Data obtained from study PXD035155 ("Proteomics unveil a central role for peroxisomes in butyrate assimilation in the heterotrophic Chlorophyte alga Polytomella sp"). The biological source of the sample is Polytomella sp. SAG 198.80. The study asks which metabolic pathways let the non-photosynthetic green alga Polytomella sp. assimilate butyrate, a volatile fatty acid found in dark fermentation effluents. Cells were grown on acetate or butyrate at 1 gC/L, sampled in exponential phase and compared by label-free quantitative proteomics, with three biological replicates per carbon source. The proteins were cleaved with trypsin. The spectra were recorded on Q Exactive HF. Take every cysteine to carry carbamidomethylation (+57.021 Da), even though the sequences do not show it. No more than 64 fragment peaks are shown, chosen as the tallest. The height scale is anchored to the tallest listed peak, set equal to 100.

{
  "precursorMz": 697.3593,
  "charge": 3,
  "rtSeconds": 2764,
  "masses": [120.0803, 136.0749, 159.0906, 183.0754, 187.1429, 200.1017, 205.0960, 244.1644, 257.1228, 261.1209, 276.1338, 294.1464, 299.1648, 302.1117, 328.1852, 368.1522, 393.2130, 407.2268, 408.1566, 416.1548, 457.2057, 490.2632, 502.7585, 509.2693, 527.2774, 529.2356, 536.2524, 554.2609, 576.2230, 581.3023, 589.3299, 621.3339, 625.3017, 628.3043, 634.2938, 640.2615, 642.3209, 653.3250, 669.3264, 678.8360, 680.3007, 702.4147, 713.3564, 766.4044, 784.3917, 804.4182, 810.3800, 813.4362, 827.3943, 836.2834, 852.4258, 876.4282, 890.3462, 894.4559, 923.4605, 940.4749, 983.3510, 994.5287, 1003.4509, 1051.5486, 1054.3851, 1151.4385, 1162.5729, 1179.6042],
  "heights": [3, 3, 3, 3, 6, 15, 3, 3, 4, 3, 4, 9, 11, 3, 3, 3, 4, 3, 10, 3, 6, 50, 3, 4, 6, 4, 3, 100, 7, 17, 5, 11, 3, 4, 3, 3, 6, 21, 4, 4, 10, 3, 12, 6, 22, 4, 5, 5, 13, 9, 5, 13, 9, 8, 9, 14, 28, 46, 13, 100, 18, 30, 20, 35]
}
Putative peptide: AQVLDWNLQQQLVPYM[Oxidation]K
Probability: 99%
Other possibilities: none close
Mods: oxidation on M16 | Bond coverage: 12 of 16 | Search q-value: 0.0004 | Precursor neutral mass: 2089.056 Da
Ion assignments:
m/z 554.2609: y4
m/z 490.2632: y4-CH4SO
m/z 653.3250: y5
m/z 200.1017: b2
m/z 940.4749: b8
m/z 827.3943: b7
m/z 713.3564: b6
m/z 299.1648: b3
m/z 408.1566: internal PYM[Oxidation]
m/z 923.4605: b8-NH3
m/z 294.1464: y2
m/z 894.4559: y7
m/z 766.4044: y6
m/z 457.2057: y3
m/z 527.2774: b5
m/z 589.3299: y5-CH4SO
m/z 810.3800: b7-NH3
m/z 529.2356: internal LDWN
m/z 276.1338: y2-H2O
m/z 509.2693: b5-H2O
m/z 183.0754: b2-NH3
m/z 416.1548: internal DWN
m/z 159.0906: imm(W)
m/z 702.4147: y6-CH4SO
m/z 328.1852: internal VLD
m/z 136.0749: imm(Y)